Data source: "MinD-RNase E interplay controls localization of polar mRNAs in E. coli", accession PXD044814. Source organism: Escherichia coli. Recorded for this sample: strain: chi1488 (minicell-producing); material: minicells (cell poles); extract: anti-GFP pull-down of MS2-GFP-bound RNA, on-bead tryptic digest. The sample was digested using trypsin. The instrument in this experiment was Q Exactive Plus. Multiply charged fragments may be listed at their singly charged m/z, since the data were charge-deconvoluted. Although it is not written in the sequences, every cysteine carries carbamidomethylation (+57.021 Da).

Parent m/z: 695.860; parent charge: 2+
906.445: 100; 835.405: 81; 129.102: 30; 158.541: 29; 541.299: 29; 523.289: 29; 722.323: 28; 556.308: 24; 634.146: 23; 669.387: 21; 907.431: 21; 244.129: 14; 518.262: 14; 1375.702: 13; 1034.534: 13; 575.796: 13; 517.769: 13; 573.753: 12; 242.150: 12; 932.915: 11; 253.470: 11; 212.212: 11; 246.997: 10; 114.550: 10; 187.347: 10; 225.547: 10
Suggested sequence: AAVDKALSNNMTR
P(correct): 0.90
Lower-ranked matches: none
Formula: C56H99N19O20S; Calculated monoisotopic mass: 1389.7034 Da; Backbone bonds with an ion: 5 of 12; Source protein: Probable transcriptional regulatory protein YebC (yebC, P0A8A0); Species: Escherichia coli; Precursor neutral mass: 1389.705 Da; Order taken from the database: A1-V3, S8-R13
Fragment assignments: 906.45 y8, 835.41 y7, 722.32 y6, 556.31 b6, 669.39 b7, 244.13 internal DK, 1034.53 y9, 517.77 y9^2+, 242.15 b3